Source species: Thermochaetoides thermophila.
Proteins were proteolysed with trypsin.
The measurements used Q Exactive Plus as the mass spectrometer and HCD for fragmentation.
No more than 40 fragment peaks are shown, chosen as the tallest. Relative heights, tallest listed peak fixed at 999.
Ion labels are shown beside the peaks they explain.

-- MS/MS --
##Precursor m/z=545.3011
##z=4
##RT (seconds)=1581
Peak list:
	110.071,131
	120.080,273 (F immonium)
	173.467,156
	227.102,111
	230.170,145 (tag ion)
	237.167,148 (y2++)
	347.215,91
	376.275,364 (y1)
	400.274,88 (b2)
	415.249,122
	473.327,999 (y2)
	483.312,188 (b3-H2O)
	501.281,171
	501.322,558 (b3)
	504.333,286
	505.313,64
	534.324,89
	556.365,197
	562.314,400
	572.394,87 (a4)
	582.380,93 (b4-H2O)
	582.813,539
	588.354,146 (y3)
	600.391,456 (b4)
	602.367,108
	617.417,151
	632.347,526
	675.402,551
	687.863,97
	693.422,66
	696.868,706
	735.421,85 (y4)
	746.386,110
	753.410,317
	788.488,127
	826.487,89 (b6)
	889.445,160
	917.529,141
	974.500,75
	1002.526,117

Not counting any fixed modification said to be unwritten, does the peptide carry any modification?
Yes, report a TMT 6/10/11-plex tag on the N-terminus, oxidation on M11 and a TMT 6/10/11-plex tag on K15.

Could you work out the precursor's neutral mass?
The neutral mass is 2177.175 Da, from (m/z − 1.00728) × 4.

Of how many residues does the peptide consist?
Residues: 15.

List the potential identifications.
(tmt)-AVTVPELTQQM(ox)FDPK(tmt)
Assignment confidence: almost certain, 99%
Competing matches: none
Apparently also in the isolation window: (tmt)-QGFLLEVYNERPEK(tmt), 4+, precursor 545.81. Ions: b2 415.249, y2 505.313, b3 562.314, y3 602.367, b4 675.402, b5 788.488, b6 917.529